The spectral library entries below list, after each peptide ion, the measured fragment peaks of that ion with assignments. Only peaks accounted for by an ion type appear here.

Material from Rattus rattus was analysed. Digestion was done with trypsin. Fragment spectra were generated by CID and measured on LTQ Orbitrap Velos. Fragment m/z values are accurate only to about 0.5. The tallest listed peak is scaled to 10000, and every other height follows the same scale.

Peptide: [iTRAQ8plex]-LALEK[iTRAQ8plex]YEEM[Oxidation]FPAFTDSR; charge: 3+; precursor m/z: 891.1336
262.20: 3696 (y2+)
418.39: 3591 (b1+)
419.50: 582 (b1+ isotope)
489.39: 2031 (b2+)
582.47: 1271 (b5++)
602.52: 1675 (b3+)
625.41: 1076 (y5+)
664.16: 1357 (b6++)
728.63: 2181 (b7++ or y15+++)
731.57: 2075 (b4+)
732.63: 648 (b4+ isotope)
793.41: 10000 (y7+)
794.47: 2783 (y7+ isotope)
866.50: 745 (b9++)
940.45: 3748 (y8+)
941.45: 1525 (y8+ isotope)
971.38: 1203 (y13++)
1087.40: 854 (y9+)
1092.35: 1359 (y15++)
1127.88: 2927 (y16++)
1205.88: 3772 (b15++)
1216.54: 1312 (y10+)
1217.69: 739 (y10+ isotope)
Reliability: 99%

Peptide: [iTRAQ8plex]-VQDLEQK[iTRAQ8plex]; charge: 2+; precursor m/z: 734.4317
376.32: 1217 (a1+)
404.33: 5834 (b1+)
405.32: 748 (b1+ isotope)
451.33: 3032 (y1+)
452.38: 564 (y1+ isotope)
532.31: 2937 (b2+)
533.34: 550 (b2+ isotope)
561.33: 1182 (y2-H2O+)
562.30: 2250 (y2-NH3+)
579.40: 1676 (y2+)
647.40: 10000 (b3+)
648.39: 2508 (b3+ isotope)
690.47: 1060 (y3-H2O+)
691.51: 1688 (y3-NH3+)
708.40: 2448 (y3+)
760.50: 2819 (b4+)
761.57: 561 (b4+ isotope)
821.59: 6048 (y4+)
822.58: 1982 (y4+ isotope)
889.55: 3833 (b5+)
890.61: 1296 (b5+ isotope)
918.68: 511 (y5-H2O+)
936.59: 2700 (y5+)
937.56: 1212 (y5+ isotope)
1017.59: 3002 (b6+)
1018.60: 1296 (b6+ isotope)
1046.71: 980 (y6-H2O+)
1047.59: 3156 (y6-NH3+)
1048.61: 1176 (y6-NH3+ isotope)
1064.62: 3729 (y6+)
1065.63: 1374 (y6+ isotope)
Reliability: 99%